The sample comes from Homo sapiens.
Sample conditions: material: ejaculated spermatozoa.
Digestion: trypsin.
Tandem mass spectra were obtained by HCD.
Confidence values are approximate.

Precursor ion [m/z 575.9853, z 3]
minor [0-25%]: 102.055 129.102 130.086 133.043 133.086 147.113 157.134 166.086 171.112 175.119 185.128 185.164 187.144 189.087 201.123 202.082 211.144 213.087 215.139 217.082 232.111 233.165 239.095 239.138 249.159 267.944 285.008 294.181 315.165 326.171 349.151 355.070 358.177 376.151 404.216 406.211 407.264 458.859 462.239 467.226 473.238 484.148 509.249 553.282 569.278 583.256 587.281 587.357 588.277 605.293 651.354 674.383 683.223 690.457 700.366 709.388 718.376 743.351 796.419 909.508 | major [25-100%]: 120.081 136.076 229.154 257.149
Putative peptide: (ac)-TLFSNIVLSGGSTLFK (99%)
Mods: acetylation on the N-terminus | Molecular formula: C80H128N18O24 | Precursor error: -0.5 ppm | Explained intensity: 54% | Cleavages seen: 10 of 15 | From protein: Alpha-centractin (ACTR1A, P61163) | Stretches of unproven order: T1-L2, S4-N5, G10-T13
Fragment ions: {"y(1) +K": 147.113, "y(2) +F": 294.181, "y(3) +L": 407.264, "y(7)": 709.388, "y(8) +S": 796.419, "y(9) +L": 909.508, "b(2) +(ac)-TL": 257.149, "b(3) +F": 404.216, "b(5) +SN": 605.293, "b(6) +I": 718.376, "y(1)-H2O": 129.102, "y(1)-NH3": 130.086, "b(2)-H2O": 239.138, "b(4)-H2O": 473.238, "b(5)-H2O": 587.281, "b(6)-H2O": 700.366, "a(2)": 229.154, "int TL-CO": 187.144, "int ST": 189.087, "int LS": 201.123, "int SN": 202.082, "int TL": 215.139, "int SNI": 315.165, "int FSN": 349.151, "imm. F": 120.081}